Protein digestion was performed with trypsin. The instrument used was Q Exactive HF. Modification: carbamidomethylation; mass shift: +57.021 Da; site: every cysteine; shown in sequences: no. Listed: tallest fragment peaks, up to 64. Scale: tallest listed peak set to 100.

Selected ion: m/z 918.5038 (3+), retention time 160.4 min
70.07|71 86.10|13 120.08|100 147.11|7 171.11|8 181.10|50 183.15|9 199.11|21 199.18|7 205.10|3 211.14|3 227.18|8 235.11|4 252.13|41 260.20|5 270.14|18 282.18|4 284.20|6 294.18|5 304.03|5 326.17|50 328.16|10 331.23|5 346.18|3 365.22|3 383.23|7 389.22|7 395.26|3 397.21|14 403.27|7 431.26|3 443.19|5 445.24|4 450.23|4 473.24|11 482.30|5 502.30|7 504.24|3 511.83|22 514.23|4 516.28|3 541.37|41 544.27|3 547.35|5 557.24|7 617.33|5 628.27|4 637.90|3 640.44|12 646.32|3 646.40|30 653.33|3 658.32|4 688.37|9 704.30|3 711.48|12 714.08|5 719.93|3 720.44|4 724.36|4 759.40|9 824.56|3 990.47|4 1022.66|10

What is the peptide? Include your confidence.
ILGFADAACAPIDFPTAPTLAVPLALK (secure, 99%)

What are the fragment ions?
120.08 -> F immonium; 70.07 -> P immonium; 181.10 -> internal-PT-H2O; 326.17 -> internal-PID; 252.13 -> internal-PTA-H2O; 541.37 -> y5; 646.40 -> y13++; 511.83 -> y10++; 199.11 -> internal-PT; 270.14 -> internal-PTA; 397.21 -> internal-APID; 86.10 -> L/I immonium; 711.48 -> y7; 640.44 -> y6; 473.24 -> internal-PIDF; 328.16 -> internal-FPT-H2O; 1022.66 -> y10; 183.15 -> internal-PI-CO; 759.40 -> b8; 688.37 -> b7; 227.18 -> b2; 171.11 -> internal-LG; 502.30 -> b5; 383.23 -> internal-APTL; 147.11 -> y1; 389.22 -> internal-LGFA; 199.18 -> a2; 403.27 -> a4; 284.20 -> b3; 547.35 -> y11++; 260.20 -> y2; 331.23 -> y3; 482.30 -> internal-PTLAV; 617.33 -> b6; 720.44 -> y14++ 13C; 282.18 -> internal-API; 990.47 -> b10; 211.14 -> internal-PI; 719.93 -> y14++; 824.56 -> y8; 205.10 -> internal-GF; 346.18 -> internal-FPT; 431.26 -> b4; 395.26 -> internal-PLAL

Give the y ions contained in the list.
y1, y2, y3, y5, y6, y7, y8, y10, y11, y13 and y14.

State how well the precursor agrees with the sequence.
By calculation the m/z is 918.5031, which means an error of +0.8 ppm.